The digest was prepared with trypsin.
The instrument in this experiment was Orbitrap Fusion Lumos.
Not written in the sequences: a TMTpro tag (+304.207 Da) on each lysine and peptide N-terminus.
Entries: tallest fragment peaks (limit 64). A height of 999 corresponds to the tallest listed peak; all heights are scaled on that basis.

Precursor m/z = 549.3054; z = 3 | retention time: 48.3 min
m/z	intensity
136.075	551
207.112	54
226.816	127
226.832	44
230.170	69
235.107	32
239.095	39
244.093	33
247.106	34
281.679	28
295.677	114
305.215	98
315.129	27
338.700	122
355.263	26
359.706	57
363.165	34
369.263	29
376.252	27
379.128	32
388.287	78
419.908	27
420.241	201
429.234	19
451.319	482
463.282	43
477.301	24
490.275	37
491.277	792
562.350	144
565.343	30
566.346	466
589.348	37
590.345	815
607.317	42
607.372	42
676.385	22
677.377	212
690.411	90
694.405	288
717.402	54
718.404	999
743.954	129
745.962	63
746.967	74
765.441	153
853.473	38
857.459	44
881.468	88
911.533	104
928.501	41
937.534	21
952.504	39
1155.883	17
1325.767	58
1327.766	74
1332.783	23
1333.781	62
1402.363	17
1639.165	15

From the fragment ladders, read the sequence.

The neutral mass is 1644.894 Da for the 3+ precursor at m/z 549.3054.

y series | from C-terminus | start H2O + H+ (19.018):
y1 451.319: +432.301 = K(+304.21)
y2 566.346: +115.027 = D
y3 694.405: +128.059 = Q
y4 765.441: +71.036 = A
y5 928.501: +163.060 = Y
From: last y ion; to: whole peptide (MH+); difference: 717.40 = a gap (residues unknown)

The b ions, taken from the N-terminus, build up from a proton (1.007):
b1 420.241: +419.234 = D with the terminal +304.21
b2 491.277: +71.036 = A
b3 590.345: +99.068 = V
b4 718.404: +128.059 = Q
b5 881.468: +163.064 = Y
b6 952.504: +71.036 = A
The last b ion falls 675.39 short of MH+ minus water, which corresponds to a gap (residues unknown)

The peptide DAVQYAQDK is the match, with a theoretical mass of 1644.897 Da.

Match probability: 99%
Peak assignments: 136.075: immonium Y, 207.112: YA-CO internal, 235.107: YA internal, 244.093: QD internal, 305.215: whole tag, 315.129: AQD internal, 338.700: y3-H2O^2, 363.165: QYA internal, 420.241: b1, 451.319: y1, 463.282: a2, 491.277: b2, 562.350: a3, 566.346: y2, 590.345: b3, 677.377: y3-NH3, 690.411: a4, 694.405: y3, 718.404: b4, 765.441: y4, 853.473: a5, 881.468: b5, 928.501: y5, 952.504: b6